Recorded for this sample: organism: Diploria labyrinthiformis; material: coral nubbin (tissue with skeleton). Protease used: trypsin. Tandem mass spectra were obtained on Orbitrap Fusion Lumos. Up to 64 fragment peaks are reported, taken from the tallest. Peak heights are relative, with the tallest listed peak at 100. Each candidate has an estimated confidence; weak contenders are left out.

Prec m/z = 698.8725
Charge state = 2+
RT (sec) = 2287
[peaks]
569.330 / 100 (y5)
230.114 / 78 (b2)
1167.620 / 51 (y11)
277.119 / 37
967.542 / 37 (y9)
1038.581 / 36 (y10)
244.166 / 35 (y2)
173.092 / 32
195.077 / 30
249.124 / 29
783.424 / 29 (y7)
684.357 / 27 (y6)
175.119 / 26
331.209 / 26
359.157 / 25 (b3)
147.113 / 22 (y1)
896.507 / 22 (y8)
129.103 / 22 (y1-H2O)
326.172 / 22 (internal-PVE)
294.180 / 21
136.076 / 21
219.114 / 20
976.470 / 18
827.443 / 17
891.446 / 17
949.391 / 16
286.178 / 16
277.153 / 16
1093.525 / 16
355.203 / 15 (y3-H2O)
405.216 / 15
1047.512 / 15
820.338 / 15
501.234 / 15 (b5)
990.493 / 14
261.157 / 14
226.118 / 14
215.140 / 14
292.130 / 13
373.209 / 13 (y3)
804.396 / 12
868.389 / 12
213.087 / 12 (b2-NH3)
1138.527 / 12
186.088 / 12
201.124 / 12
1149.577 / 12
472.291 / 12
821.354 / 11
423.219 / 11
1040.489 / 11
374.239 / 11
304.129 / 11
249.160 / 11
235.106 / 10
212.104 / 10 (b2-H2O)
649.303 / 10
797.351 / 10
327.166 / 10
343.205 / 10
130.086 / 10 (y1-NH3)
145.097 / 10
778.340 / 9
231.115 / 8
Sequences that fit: {"TQEAAIVDPVEPK": "99%"}
Mods: none; Elemental formula: C61H101N15O22; Precursor error: +4.2 ppm; Intensity explained: 45%; Bond coverage: 10 of 12; Neutral mass: 1395.730 Da; Stretches of unproven order: T1-Q2, P9-V10